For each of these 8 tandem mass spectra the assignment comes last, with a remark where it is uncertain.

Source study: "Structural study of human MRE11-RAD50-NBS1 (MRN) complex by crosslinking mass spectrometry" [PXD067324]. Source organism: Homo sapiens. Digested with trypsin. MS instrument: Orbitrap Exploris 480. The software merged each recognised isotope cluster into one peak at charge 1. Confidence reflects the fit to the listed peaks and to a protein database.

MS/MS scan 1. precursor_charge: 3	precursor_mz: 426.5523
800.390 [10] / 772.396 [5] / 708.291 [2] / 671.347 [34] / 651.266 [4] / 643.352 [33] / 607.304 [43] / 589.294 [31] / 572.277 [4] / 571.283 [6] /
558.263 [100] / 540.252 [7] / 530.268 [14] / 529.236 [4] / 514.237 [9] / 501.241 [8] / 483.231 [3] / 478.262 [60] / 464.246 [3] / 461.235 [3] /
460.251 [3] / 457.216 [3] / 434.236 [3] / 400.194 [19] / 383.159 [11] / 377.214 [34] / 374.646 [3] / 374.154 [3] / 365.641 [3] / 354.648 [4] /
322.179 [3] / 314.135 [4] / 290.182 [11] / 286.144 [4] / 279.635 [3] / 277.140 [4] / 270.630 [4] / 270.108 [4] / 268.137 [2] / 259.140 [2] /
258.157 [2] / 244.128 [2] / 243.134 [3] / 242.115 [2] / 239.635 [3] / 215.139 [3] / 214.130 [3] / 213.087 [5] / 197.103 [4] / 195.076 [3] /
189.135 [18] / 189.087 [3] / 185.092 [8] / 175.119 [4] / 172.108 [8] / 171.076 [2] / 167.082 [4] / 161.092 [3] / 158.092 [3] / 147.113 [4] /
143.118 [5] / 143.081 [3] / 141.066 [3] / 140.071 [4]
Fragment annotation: TS-CO internal at 161.092, TS-H2O internal at 171.076, y1-NH3 at 172.108, TS internal at 189.087, y1 at 189.135, b2-NH3 at 197.103, b2 at 214.130, LE-CO internal at 215.139, y4^2 at 239.635, LE internal at 243.134, b3-NH3 at 268.137, b6-H2O^2 at 270.630, b6^2 at 279.635, y2 at 290.182, y3 at 377.214, b4 at 400.194, y4-H2O at 460.251, y4-NH3 at 461.235, y4 at 478.262, b5-H2O at 483.231, b5 at 501.241, a6 at 530.268, b6-H2O at 540.252, b6 at 558.263, y5-H2O at 589.294, y5 at 607.304, a7 at 643.352, b7 at 671.347, a8 at 772.396, b8 at 800.390
Likeliest peptide: GRADTGLETSTR(+14.02) - very likely

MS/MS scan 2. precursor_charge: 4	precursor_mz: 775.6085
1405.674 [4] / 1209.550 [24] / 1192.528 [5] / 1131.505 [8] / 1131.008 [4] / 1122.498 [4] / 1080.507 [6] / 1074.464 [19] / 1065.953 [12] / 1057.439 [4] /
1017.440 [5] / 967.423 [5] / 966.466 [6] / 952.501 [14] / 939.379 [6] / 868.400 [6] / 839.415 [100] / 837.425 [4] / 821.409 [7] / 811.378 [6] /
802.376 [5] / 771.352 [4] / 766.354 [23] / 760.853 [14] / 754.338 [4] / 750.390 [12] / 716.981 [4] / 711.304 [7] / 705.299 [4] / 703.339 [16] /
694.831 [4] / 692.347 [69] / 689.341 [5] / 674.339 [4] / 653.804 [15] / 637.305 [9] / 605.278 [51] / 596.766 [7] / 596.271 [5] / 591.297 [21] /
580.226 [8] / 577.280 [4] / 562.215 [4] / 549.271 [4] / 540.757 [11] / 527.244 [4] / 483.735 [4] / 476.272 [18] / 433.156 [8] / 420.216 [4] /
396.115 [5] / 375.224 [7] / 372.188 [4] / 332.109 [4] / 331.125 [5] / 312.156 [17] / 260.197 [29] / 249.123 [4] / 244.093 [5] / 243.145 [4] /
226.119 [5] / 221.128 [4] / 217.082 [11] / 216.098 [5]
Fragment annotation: TN internal at 216.098, SE internal at 217.082, FT-CO internal at 221.128, b2-NH3 at 226.119, b2 at 243.145, EN internal at 244.093, FT internal at 249.123, y2 at 260.197, PVD internal at 312.156, SEN internal at 331.125, DTD internal at 332.109, b3 at 372.188, y3 at 375.224, TDTD internal at 433.156, y4 at 476.272, b8^2 at 483.735, PVDTN internal at 527.244, b9^2 at 540.757, y5 at 591.297, b10-H2O^2 at 596.271, b10-NH3^2 at 596.766, b10^2 at 605.278, b5 at 637.305, b11^2 at 653.804, y6-H2O at 674.339, y6 at 692.347, b12-NH3^2 at 694.831, b12^2 at 703.339, b6 at 750.390, b20^3 at 754.338, b13^2 at 760.853, precursor-NH3^4 at 771.352, b14-H2O^2 at 802.376, b14^2 at 811.378, y7-H2O at 821.409, b7 at 837.425, y7 at 839.415, b15^2 at 868.400, y8 at 952.501, b8 at 966.466, b18^2 at 1017.440, b19-NH3^2 at 1065.953, b19^2 at 1074.464, b9 at 1080.507, b20-NH3^2 at 1122.498, b20^2 at 1131.008, b20^2 iso1 at 1131.505, b10-NH3 at 1192.528, b10 at 1209.550, b12 at 1405.674
Likeliest peptide: NKEQHLSENEPVDTNSD(-18.01)NNLFTDTDLK - toss-up; NKEQHLSENEPVDTNS(-18.01)DNNLFTDTDLK - long shot

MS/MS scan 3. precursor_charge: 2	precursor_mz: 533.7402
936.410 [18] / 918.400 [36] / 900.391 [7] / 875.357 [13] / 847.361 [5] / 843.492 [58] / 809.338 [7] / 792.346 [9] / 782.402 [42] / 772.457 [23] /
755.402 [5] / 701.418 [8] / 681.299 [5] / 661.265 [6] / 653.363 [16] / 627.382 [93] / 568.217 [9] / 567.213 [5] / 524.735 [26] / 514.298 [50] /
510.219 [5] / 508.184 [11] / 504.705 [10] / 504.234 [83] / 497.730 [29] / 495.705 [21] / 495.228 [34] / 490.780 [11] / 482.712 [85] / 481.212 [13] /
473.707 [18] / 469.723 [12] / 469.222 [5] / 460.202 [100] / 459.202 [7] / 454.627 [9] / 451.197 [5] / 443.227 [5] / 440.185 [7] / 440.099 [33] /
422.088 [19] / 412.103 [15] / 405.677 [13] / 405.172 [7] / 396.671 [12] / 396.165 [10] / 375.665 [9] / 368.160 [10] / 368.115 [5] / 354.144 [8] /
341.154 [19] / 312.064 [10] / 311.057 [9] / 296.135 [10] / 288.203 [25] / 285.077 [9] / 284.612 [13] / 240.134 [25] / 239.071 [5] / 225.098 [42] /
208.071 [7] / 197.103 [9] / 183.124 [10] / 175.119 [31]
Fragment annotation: none made
Likeliest peptide: no reliable match

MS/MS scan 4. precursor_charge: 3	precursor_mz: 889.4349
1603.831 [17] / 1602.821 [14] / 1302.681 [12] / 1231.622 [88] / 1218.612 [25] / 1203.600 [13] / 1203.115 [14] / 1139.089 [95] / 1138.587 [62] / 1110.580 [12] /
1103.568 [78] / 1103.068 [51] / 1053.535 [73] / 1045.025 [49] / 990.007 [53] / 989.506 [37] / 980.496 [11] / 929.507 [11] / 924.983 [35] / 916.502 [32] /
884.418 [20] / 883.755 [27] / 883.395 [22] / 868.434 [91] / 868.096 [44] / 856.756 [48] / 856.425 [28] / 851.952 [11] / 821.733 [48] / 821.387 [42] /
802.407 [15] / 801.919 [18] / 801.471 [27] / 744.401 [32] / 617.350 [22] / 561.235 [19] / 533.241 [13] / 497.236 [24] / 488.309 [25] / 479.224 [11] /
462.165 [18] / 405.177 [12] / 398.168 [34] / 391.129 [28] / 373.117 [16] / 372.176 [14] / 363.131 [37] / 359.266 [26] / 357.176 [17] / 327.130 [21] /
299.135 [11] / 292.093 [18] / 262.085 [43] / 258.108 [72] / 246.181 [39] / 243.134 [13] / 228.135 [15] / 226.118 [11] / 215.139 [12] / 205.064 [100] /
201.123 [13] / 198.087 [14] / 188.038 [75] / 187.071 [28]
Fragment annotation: GE internal at 187.071, b3-CH4SO at 198.087, b2 at 205.064, IE-CO internal at 215.139, VQ internal at 228.135, IE internal at 243.134, y2 at 246.181, QE internal at 258.108, b3 at 262.085, b4-CH4SO at 327.130, VQE internal at 357.176, y3 at 359.266, a4 at 363.131, IEE internal at 372.176, b4-H2O at 373.117, b4 at 391.129, b5-CH4SO at 398.168, QEF internal at 405.177, b5 at 462.165, y4 at 488.309, b6-CH4SO at 497.236, a6 at 533.241, b6 at 561.235, y5 at 617.350, y12^2 at 744.401, y7 at 801.471, y13^2 at 801.919, y20^3 at 802.407, precursor-CH4SO^3 at 868.096, precursor-CH4SO^3 iso1 at 868.434, precursor-NH3^3 at 883.755, y8 at 916.502, y15^2 at 924.983, y16-H2O^2 at 980.496, y16^2 at 989.506, y16^2 iso1 at 990.007, y17-NH3^2 at 1045.025, y17^2 at 1053.535, y18^2 at 1103.068, y18^2 iso1 at 1103.568, y19^2 at 1138.587, y19^2 iso1 at 1139.089, y20^2 at 1203.115, y21^2 at 1231.622, y11 at 1302.681, y13 at 1602.821, y13 iso1 at 1603.831
Likeliest peptide: GM(+15.99)GEAVQEFVDK(+57.02)EEKDAIEELVK - likely

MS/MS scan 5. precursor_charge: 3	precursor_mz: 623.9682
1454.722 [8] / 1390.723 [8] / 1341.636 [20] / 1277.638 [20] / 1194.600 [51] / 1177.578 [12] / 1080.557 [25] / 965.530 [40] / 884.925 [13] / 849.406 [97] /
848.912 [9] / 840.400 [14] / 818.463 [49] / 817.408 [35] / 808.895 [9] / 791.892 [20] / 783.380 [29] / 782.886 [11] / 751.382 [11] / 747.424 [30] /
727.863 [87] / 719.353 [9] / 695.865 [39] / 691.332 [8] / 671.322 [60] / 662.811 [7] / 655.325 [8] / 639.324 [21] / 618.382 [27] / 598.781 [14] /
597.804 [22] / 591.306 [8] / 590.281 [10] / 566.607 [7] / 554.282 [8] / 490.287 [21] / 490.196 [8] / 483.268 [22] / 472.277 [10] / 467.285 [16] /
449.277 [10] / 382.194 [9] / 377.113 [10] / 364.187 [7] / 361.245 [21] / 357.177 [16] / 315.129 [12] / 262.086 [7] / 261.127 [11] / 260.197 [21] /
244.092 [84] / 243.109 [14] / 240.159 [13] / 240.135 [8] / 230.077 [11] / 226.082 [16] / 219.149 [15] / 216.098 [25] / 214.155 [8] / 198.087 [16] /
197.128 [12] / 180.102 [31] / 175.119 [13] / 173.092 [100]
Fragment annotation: b2 at 173.092, N(+0.98)Q-CO internal at 216.098, ND internal at 230.077, N(+0.98)Q internal at 244.092, y2 at 260.197, LM(+15.99) internal at 261.127, M(+15.99)N internal at 262.086, AN(+0.98)Q internal at 315.129, N(+0.98)QL internal at 357.177, y3 at 361.245, M(+15.99)ND internal at 377.113, y4-H2O at 472.277, y8^2 at 483.268, LM(+15.99)ND internal at 490.196, y4 at 490.287, y14^3 at 566.607, y10^2 at 597.804, y5 at 618.382, y11-CH4SO^2 at 639.324, y11-NH3^2 at 662.811, y11^2 at 671.322, y12-CH4SO^2 at 695.865, y12-NH3^2 at 719.353, y12^2 at 727.863, y6 at 747.424, y13-H2O^2 at 782.886, y13-NH3^2 at 783.380, y13^2 at 791.892, y14-CH4SO^2 at 817.408, y7 at 818.463, y14-H2O^2 at 840.400, y14^2 at 849.406, y15^2 at 884.925, y8 at 965.530, y9 at 1080.557, y10-NH3 at 1177.578, y10 at 1194.600, y11-CH4SO at 1277.638, y11 at 1341.636, y12-CH4SO at 1390.723, y12 at 1454.722
Likeliest peptide: TAN(+0.98)QLM(+15.99)NDFAEKETLK - very likely

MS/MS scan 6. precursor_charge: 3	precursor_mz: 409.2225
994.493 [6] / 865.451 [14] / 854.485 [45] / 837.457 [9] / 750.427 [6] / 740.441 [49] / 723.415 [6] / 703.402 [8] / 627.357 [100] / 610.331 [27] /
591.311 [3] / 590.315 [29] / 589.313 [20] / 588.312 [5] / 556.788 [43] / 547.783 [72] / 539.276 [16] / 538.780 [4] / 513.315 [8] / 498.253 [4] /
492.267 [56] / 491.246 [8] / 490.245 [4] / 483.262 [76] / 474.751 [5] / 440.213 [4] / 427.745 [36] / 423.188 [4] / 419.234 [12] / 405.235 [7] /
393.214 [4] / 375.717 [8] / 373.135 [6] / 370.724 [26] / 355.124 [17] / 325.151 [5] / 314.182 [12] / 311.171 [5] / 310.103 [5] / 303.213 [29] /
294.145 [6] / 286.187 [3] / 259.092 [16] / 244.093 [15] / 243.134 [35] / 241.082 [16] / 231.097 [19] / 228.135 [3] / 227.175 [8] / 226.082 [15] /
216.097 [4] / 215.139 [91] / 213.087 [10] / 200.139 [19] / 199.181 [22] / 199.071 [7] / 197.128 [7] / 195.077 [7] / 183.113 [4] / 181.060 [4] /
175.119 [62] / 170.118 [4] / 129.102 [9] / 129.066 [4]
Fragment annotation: y1 at 175.119, y3-NH3^2 at 200.139, a2 at 215.139, EN-CO internal at 216.097, EN-H2O internal at 226.082, NI internal at 228.135, EE-CO internal at 231.097, EE-H2O internal at 241.082, b2 at 243.134, EN internal at 244.093, EE internal at 259.092, y2-NH3 at 286.187, y2 at 303.213, y5^2 at 314.182, NID(-18.01) internal at 325.151, EEN-H2O internal at 355.124, y6^2 at 370.724, EEN internal at 373.135, y7-NH3^2 at 419.234, y7^2 at 427.745, y8-H2O^2 at 483.262, y8^2 at 492.267, y4-NH3 at 513.315, y9-H2O^2 at 547.783, y9^2 at 556.788, y5-NH3 at 610.331, y5 at 627.357, y6-NH3 at 723.415, y6 at 740.441, y7-NH3 at 837.457, y7 at 854.485
Likeliest peptide: LEENID(-18.01)NIKR - very likely

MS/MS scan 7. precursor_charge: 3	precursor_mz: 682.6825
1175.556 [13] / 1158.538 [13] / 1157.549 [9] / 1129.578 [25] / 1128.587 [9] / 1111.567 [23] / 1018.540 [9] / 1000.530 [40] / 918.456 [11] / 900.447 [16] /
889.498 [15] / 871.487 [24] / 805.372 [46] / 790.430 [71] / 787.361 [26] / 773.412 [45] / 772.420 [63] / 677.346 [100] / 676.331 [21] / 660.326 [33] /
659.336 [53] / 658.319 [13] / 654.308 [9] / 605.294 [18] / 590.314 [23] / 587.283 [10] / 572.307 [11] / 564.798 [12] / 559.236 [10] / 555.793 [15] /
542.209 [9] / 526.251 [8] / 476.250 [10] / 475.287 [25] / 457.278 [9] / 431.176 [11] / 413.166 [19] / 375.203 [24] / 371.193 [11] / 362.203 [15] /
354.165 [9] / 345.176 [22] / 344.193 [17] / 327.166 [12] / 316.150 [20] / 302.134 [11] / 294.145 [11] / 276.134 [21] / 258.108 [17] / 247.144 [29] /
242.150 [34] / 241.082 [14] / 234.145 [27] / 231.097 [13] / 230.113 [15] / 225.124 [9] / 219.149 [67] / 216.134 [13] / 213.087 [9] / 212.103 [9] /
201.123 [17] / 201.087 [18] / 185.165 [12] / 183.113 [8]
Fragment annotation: IS-H2O internal at 183.113, EA internal at 201.087, IS internal at 201.123, QT-H2O internal at 212.103, TE-H2O internal at 213.087, y2-H2O at 216.134, a2 at 219.149, QT internal at 230.113, TE internal at 231.097, y2 at 234.145, LQ internal at 242.150, b2 at 247.144, FQ internal at 276.134, TEA internal at 302.134, ISD internal at 316.150, y3-H2O at 344.193, y3-NH3 at 345.176, y3 at 362.203, ELQ internal at 371.193, b3 at 375.203, TEAE internal at 431.176, y4-H2O at 457.278, y4 at 475.287, b4 at 476.250, y10-H2O^2 at 555.793, y10^2 at 564.798, y5-H2O at 572.307, b5-H2O at 587.283, y5 at 590.314, b5 at 605.294, b6-H2O at 658.319, y6-H2O at 659.336, y6-NH3 at 660.326, b6 at 676.331, y6 at 677.346, y7-H2O at 772.420, b7-H2O at 787.361, y7 at 790.430, b7 at 805.372, y8-H2O at 871.487, y8 at 889.498, y16^2 at 900.447, b8 at 918.456, y9 at 1000.530, y10-NH3 at 1111.567, y10 at 1128.587, b10 at 1157.549
Likeliest peptide: VFQTEAELQE(-18.01)VISDLQSK - toss-up; VFQTEAELQEVIS(-18.01)DLQSK - long shot; VFQTEAELQEVISD(-18.01)LQSK - long shot

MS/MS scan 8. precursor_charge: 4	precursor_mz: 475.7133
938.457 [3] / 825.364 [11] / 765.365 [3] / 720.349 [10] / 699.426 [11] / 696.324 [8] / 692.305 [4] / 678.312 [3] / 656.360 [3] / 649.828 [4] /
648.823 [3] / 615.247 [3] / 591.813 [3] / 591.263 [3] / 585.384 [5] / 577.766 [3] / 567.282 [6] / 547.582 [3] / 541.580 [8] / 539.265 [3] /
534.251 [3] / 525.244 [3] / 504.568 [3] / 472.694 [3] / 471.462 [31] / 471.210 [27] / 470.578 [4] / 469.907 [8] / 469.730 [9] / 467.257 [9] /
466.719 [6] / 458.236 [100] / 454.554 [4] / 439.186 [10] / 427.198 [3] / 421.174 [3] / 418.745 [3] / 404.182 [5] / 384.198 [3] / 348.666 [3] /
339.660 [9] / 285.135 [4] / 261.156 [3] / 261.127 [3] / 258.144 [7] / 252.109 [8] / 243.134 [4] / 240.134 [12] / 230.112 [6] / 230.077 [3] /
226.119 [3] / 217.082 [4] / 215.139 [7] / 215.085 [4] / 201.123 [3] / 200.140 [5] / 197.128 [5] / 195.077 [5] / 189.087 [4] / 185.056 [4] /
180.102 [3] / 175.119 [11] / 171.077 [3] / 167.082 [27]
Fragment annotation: y2-H2O at 258.144, y5-H2O^2 at 339.660, y5^2 at 348.666, y6-H2O^2 at 404.182, y3-H2O at 421.174, y3 at 439.186, y7^2 at 469.730, precursor-H2O^4 at 471.210, precursor-NH3^4 at 471.462, b8-H2O^2 at 472.694, y12^3 at 504.568, y8-H2O^2 at 525.244, y8^2 at 534.251, y13^3 at 547.582, y4 at 567.282, y9^2 at 577.766, y14^3 at 591.263, b5-NH3 at 615.247, y5-H2O at 678.312, y11^2 at 692.305, y5 at 696.324, y6 at 825.364, y7 at 938.457
Likeliest peptide: QMEKDNSELEEKM(+31.99)EK - very likely